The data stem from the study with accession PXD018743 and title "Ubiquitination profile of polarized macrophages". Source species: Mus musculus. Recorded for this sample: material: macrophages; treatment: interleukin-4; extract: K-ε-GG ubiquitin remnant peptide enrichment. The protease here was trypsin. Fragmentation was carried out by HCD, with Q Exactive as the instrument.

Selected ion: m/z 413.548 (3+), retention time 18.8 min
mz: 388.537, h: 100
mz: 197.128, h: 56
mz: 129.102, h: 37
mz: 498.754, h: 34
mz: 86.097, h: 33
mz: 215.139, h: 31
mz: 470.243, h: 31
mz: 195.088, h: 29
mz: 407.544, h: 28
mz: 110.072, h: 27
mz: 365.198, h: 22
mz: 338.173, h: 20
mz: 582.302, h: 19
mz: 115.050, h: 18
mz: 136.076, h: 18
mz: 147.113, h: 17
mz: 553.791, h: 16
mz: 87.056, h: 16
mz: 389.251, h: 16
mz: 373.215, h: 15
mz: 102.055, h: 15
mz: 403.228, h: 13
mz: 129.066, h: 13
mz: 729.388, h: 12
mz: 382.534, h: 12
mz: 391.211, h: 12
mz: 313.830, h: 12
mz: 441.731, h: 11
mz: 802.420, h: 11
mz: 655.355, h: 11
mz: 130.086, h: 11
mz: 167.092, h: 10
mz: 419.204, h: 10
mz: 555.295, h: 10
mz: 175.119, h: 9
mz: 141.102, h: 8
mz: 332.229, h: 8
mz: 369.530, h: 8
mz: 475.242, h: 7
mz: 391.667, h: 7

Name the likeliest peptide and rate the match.
EIGHFHEK(+114.04)K (prob. 99%)

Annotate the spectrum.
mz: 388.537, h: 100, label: unassigned
mz: 197.128, h: 56, label: unassigned
mz: 129.102, h: 37, label: y1-H2O
mz: 498.754, h: 34, label: y7++
mz: 86.097, h: 33, label: immonium L/I
mz: 215.139, h: 31, label: a2
mz: 470.243, h: 31, label: y6++
mz: 195.088, h: 29, label: unassigned
mz: 407.544, h: 28, label: precursor-H2O+++
mz: 110.072, h: 27, label: immonium H
mz: 365.198, h: 22, label: unassigned
mz: 338.173, h: 20, label: unassigned
mz: 582.302, h: 19, label: unassigned
mz: 115.050, h: 18, label: unassigned
mz: 136.076, h: 18, label: unassigned
mz: 147.113, h: 17, label: y1
mz: 553.791, h: 16, label: unassigned
mz: 87.056, h: 16, label: unassigned
mz: 389.251, h: 16, label: y2
mz: 373.215, h: 15, label: unassigned
mz: 102.055, h: 15, label: a1
mz: 403.228, h: 13, label: unassigned
mz: 129.066, h: 13, label: unassigned
mz: 729.388, h: 12, label: unassigned
mz: 382.534, h: 12, label: unassigned
mz: 391.211, h: 12, label: unassigned
mz: 313.830, h: 12, label: y6+++
mz: 441.731, h: 11, label: unassigned
mz: 802.420, h: 11, label: y5
mz: 655.355, h: 11, label: y4
mz: 130.086, h: 11, label: y1-NH3
mz: 167.092, h: 10, label: unassigned
mz: 419.204, h: 10, label: b4-H2O
mz: 555.295, h: 10, label: y8++
mz: 175.119, h: 9, label: unassigned
mz: 141.102, h: 8, label: unassigned
mz: 332.229, h: 8, label: unassigned
mz: 369.530, h: 8, label: unassigned
mz: 475.242, h: 7, label: unassigned
mz: 391.667, h: 7, label: unassigned